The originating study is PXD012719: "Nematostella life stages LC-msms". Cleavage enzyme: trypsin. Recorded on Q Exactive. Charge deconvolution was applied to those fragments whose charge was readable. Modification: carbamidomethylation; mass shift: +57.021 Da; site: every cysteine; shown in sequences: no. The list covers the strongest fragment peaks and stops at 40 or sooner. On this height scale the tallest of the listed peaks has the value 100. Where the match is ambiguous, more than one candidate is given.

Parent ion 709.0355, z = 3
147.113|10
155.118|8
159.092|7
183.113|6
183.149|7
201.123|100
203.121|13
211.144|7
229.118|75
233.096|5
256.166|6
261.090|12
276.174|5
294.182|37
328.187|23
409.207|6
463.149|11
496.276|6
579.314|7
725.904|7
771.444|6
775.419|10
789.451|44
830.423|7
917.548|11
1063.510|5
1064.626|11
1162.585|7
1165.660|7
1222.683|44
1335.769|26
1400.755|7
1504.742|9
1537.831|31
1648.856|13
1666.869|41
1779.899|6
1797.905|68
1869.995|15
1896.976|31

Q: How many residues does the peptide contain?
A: 19 residues long.

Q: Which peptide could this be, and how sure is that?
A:
#1 DLVMESDIGTFKPLGLDFK: 0.99

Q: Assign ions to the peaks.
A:
mz,ion
201.123,a2
229.118,b2
1797.905,y16
789.451,y7
1222.683,y11
1666.869,y15
294.182,y2
1896.976,y17
1537.831,y14
1335.769,y12
328.187,b3
1648.856,y15-H2O
261.090,int(ME)
917.548,y8
463.149,int(MESD)
147.113,y1
1165.660,y10
211.144,int(PL)
183.149,int(PL-CO)
579.314,y5
725.904,y13²⁺
771.444,y7-H2O
409.207,y3
496.276,int(PLGLD)
1779.899,y16-H2O
233.096,int(ME-CO)